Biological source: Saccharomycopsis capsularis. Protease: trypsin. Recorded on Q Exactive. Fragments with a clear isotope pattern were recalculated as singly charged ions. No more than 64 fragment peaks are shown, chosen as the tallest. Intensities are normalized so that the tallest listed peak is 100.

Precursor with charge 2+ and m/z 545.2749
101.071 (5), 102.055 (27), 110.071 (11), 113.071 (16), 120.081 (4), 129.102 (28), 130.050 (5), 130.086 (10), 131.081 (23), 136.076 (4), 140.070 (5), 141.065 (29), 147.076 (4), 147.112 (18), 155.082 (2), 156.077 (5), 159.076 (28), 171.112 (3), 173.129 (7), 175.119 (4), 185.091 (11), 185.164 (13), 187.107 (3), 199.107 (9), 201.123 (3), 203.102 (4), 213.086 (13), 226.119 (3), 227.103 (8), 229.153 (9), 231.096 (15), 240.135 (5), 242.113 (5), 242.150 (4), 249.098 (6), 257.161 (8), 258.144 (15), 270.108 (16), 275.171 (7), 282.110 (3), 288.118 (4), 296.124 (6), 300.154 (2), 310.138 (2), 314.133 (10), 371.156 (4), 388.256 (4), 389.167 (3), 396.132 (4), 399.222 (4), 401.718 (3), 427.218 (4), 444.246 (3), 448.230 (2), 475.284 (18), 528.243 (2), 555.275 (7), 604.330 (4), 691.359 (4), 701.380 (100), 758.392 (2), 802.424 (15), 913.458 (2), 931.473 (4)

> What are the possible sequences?
GTETPESLQK
Probability: 99%
Runners-up: none in contention

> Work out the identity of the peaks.
- y1+, 147.112
- y2+, 275.171
- y3+, 388.256
- y4+, 475.284
- y5+, 604.330
- y6+, 701.380
- y7+, 802.424
- y7++, 401.718
- y8+, 931.473
- b2+, 159.076
- b3+, 288.118
- b4+, 389.167
- y1-H2O+, 129.102
- y1-NH3+, 130.086
- y2-H2O+, 257.161
- y2-NH3+, 258.144
- y8-H2O+, 913.458
- b2-H2O+, 141.065
- b3-H2O+, 270.108
- b4-H2O+, 371.156
- a2+, 131.081
- internal TP-CO, 171.112
- internal SL-CO, 173.129
- internal TP, 199.107
- internal SL, 201.123
- internal TE-CO, 203.102
- internal TE-H2O, 213.086
- internal PE, 227.103
- internal TE, 231.096
- internal LQ, 242.150
- internal PES-H2O, 296.124
- internal PES, 314.133
- internal PESL, 427.218
- internal PESLQ, 555.275
- immonium Q, 101.071
- immonium E, 102.055

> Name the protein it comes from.
Guanylate kinase (DASC09_057330, A0AAV5QUI8, Saccharomycopsis crataegensis), residues 140 to 149.

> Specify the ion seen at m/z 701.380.
m/z 701.380 corresponds to y6+, i.e. the last 6 residues (PESLQK), charge 1+.

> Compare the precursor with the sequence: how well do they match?
The error is +0.3 ppm, given a calculated m/z of 545.2748.

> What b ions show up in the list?
b2, b3 and b4.